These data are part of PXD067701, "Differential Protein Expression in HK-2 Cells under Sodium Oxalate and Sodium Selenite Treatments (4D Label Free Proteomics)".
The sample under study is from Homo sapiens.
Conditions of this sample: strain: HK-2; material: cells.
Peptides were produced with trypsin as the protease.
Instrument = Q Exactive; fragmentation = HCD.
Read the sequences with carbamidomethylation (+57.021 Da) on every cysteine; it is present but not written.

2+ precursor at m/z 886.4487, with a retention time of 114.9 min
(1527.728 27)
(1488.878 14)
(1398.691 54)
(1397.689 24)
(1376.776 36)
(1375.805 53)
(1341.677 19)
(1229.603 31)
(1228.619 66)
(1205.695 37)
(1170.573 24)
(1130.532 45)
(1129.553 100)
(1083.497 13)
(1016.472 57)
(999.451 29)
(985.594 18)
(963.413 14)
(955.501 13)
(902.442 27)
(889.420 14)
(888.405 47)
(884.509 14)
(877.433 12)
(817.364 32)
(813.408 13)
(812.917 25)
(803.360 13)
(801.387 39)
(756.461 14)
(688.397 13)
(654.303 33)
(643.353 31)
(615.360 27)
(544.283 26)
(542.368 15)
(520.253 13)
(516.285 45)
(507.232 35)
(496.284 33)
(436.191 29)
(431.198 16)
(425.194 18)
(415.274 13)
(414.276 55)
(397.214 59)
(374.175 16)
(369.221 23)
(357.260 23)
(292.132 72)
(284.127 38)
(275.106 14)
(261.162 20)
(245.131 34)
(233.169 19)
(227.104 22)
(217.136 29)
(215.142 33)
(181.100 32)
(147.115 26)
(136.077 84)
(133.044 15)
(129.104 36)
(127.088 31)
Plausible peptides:
#1 FPEGLVIQAYFACEK, probability 99%
PTMs: only the fixed ones; Molecular formula: C83H122N18O23S; Calculated mass: 1770.8651 Da; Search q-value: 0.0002; Species: Homo sapiens; Neutral mass: 1770.883 Da
Assigned peaks: [(129.104, "y1-H2O"), (133.044, "immonium C(cam)"), (136.077, "immonium Y"), (147.115, "y1"), (217.136, "a2"), (245.131, "b2"), (284.127, "internal-PEG"), (374.175, "b3"), (397.214, "internal-PEGL"), (431.198, "b4"), (436.191, "y3"), (496.284, "internal-PEGLV"), (507.232, "y4"), (516.285, "a5"), (544.283, "b5"), (615.360, "a6"), (643.353, "b6"), (654.303, "y5"), (812.917, "y14++"), (817.364, "y6"), (884.509, "b8"), (888.405, "y7"), (1016.472, "y8"), (1129.553, "y9"), (1228.619, "y10")]